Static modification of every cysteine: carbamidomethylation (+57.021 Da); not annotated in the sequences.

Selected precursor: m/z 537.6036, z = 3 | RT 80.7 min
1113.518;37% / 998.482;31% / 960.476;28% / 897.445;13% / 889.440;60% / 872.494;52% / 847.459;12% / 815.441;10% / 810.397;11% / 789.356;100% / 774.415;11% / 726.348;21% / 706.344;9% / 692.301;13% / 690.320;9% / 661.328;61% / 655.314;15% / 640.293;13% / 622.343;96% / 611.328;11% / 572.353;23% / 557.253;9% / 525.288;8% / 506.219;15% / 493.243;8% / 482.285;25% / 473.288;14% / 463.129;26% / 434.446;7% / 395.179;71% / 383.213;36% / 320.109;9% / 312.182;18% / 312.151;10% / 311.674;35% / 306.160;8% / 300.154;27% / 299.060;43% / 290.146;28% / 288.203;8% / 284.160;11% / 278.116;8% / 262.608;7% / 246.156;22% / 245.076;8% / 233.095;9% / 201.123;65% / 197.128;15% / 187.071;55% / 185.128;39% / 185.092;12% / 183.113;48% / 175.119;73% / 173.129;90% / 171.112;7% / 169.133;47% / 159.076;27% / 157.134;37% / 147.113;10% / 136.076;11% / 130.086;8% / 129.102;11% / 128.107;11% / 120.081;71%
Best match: VTTPVDTSGMPNVHR
Match confidence: 99%
Competing matches: n/a
PTMs: none
Mass error: +0.5 ppm
Matched intensity: 34%
Backbone bonds with an ion: 10 of 14
From protein: Proteasome activator PA28 C-terminal domain-containing protein (THAPSDRAFT_8968, B8CA04)
Location: 185-199
Residues whose order the peaks leave open: V1-T2, P4-V5, G9-M10, N12-V13
Matched peaks:
175.119: y1
312.182: y2
525.288: y4
622.343: y5
311.674: y5^2
810.397: y7
897.445: y8
998.482: y9
1113.518: y10
557.253: y10^2
655.314: y12^2
201.123: b2
183.113: b2-18
284.160: b3-18
173.129: a2
300.154: int. TTP

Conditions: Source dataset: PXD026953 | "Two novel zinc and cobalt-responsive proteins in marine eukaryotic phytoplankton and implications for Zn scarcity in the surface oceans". Sample details: organism: Thalassiosira pseudonana; strain: CCMP1335; material: whole cells; treatment: zinc added (no cobalt); time: log phase; medium: EDTA-buffered trace metal seawater medium. Digestion was done with trypsin. MS instrument: Q Exactive.